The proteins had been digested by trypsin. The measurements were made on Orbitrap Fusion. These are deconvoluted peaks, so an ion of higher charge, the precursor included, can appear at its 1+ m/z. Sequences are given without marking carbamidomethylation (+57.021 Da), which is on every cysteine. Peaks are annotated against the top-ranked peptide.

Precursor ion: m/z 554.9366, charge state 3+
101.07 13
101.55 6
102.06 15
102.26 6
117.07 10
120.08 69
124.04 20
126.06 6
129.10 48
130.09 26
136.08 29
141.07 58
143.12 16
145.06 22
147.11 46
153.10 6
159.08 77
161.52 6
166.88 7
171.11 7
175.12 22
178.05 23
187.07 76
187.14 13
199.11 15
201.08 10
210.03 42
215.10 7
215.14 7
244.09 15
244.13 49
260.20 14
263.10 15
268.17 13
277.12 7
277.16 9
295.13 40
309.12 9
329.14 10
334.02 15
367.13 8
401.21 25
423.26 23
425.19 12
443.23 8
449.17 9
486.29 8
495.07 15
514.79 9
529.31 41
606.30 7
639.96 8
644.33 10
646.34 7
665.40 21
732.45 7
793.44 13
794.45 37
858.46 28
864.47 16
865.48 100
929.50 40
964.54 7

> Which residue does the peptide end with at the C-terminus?
R, arginine.

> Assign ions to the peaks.
y1 +R (175.12); y3 +PE (401.21); y4 +K (529.31); y5 +D (644.33); y7 +TI (858.46); y8 +A (929.50); y9^2+ +V (514.79); b2 +GE (187.07); b3 +G (244.09); a2 (159.08); immonium E (102.06); immonium F (120.08)

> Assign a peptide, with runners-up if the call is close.
GEGEFDVATIDKPER
How sure: 99%

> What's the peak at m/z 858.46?
The peak at m/z 858.46 is the ion y7, which here means the last 7 residues (TIDKPER), charge 1+.

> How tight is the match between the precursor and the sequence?
Using the theoretical m/z of 554.9372, one obtains an error of -1.0 ppm.

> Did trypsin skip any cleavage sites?
Count: 0.